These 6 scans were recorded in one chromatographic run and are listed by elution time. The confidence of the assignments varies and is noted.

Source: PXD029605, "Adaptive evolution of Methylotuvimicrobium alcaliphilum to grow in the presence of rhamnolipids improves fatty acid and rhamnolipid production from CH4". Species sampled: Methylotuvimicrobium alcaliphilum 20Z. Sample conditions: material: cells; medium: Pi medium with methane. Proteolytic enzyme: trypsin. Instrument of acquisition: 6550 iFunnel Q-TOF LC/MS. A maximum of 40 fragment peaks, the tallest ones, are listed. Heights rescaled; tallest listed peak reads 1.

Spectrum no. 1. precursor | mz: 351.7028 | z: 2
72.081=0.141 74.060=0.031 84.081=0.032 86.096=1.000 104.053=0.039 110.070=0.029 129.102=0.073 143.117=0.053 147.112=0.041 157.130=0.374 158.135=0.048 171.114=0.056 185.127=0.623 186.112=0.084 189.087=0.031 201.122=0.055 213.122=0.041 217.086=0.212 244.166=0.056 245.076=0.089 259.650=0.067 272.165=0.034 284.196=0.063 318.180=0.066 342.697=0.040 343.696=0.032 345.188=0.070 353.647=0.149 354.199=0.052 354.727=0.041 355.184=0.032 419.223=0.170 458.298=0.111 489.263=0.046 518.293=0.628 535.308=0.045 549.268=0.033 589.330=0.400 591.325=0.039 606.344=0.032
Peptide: unknown

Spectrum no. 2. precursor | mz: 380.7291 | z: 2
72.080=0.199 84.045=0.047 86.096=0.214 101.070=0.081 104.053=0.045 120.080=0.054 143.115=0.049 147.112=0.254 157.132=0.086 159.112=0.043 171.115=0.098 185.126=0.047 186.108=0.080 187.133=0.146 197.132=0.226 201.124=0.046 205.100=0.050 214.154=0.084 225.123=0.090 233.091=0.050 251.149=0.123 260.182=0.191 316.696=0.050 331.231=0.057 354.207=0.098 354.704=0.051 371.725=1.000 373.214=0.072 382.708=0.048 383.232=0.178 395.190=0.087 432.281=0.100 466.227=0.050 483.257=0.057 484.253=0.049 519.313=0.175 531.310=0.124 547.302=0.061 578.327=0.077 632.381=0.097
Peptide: QLSTAIK (prob. 70%) or something unlisted (prob. 30%)
Fragment annotation:
84.045 imm(Q-NH3)
86.096 imm(L/I)
101.070 a1+
147.112 y1+
201.124 int(LS)
214.154 a2+
225.123 b2-NH3+
331.231 y3+
371.725 precursor-H2O++
432.281 y4+
483.257 b5-H2O+
519.313 y5+

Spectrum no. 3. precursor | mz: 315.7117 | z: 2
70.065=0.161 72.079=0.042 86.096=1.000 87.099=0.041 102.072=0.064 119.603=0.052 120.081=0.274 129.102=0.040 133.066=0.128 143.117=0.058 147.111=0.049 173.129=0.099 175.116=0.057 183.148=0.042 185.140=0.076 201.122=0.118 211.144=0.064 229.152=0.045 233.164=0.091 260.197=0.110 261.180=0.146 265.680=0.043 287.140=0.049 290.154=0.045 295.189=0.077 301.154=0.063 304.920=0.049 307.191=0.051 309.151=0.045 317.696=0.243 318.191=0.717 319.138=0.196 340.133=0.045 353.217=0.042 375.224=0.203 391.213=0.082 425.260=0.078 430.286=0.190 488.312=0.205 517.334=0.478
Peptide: unknown

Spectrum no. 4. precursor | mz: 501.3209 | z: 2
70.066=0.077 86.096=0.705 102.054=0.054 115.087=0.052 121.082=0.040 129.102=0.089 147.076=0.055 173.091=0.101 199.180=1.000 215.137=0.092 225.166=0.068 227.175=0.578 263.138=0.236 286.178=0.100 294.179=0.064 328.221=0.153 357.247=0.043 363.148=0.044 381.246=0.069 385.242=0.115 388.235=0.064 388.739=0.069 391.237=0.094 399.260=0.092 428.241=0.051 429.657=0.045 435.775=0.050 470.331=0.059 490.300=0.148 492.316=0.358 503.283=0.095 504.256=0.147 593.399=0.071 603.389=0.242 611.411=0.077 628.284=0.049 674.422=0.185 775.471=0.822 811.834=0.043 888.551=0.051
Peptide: no confident match

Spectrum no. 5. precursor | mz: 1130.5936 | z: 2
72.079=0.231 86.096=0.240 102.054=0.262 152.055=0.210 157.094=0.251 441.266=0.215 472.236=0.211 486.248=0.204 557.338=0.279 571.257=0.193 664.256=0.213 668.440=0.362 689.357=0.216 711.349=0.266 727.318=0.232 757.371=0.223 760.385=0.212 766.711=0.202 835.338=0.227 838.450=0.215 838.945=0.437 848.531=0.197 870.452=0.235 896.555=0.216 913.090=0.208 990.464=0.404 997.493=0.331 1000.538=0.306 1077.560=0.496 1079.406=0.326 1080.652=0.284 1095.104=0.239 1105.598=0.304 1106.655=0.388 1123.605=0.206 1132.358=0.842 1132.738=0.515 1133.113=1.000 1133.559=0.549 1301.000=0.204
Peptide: VGESLVGDGNEVAHIDLIIGPR (prob. 60%) or something unlisted (prob. 40%)
Fragment annotation:
72.079 imm(V)
86.096 imm(L/I)
102.054 imm(E)
486.248 b5+
668.440 y6+
757.371 b8+
838.450 y16++
896.555 y8+

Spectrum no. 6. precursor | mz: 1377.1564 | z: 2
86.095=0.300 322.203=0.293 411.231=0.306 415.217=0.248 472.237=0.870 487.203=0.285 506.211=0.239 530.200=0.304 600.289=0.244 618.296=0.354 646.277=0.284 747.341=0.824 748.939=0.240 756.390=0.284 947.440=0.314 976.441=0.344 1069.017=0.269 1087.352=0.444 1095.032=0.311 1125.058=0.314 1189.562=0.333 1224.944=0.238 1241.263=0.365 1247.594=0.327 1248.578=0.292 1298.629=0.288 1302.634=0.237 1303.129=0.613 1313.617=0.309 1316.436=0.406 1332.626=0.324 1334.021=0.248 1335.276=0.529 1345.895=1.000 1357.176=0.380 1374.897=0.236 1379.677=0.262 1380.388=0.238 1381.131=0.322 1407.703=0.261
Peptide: IDVEDAIGVMHQVEQLTQELEDEI (prob. 90%)
Intensity explained: 37% | Protein: Nitrogen regulatory protein P-II (MEALZ_3005, G4T1Z7)
Fragment annotation:
86.095 imm(L/I)
472.237 int(EQLT)
487.203 y4-H2O+
600.289 y5-H2O+
618.296 y5+
747.341 y6+
756.390 b7+
976.441 y8+
1125.058 b20++
1189.562 b21++
1302.634 b23-H2O++
1303.129 b23-H2O++ M+1
1407.703 b13+